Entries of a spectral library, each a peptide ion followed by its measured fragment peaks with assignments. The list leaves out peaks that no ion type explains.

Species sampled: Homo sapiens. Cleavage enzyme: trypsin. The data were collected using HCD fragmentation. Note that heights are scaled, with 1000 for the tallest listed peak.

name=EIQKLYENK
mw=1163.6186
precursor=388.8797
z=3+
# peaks
129.1022  1000 "y1-18",
136.0755  555 "imm. Y",
453.2405  521 "y7-17(2+)",
553.2622  519 "y4",
372.1850  460 "y3-18",
666.3518  437 "y5",
261.1552  428 "y2",
452.7476  358 "b7(2+)",
147.1127  146 "y1",
397.7242  111 "y6(2+)",
244.1292  103 "y2-17",
594.3601  96 "b5-18",
215.1393  91 "a2",
225.1224  85 "b2-18",
130.0862  83 "y1-17"
Certainty: 99%

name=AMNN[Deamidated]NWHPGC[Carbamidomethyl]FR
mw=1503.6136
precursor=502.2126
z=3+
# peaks
636.2936  1000 "y5",
175.0905  415 "a2",
120.0814  394 "imm. F",
110.0720  380 "imm. H",
773.3524  194 "y6",
175.1195  182 "y1",
651.7753  123 "y10(2+)",
537.2410  111 "y8(2+)",
104.0536  103 "imm. M",
594.7545  102 "y9(2+)",
203.0855  95 "b2",
159.0919  90 "imm. W",
387.1801  89 "y6(2+)",
959.4313  81 "y7",
539.2405  75 "y4",
292.1418  71 "int. HPG"
Certainty: 90%
Also possible: AMN[Deamidated]NNWHPGC[Carbamidomethyl]FR - 5%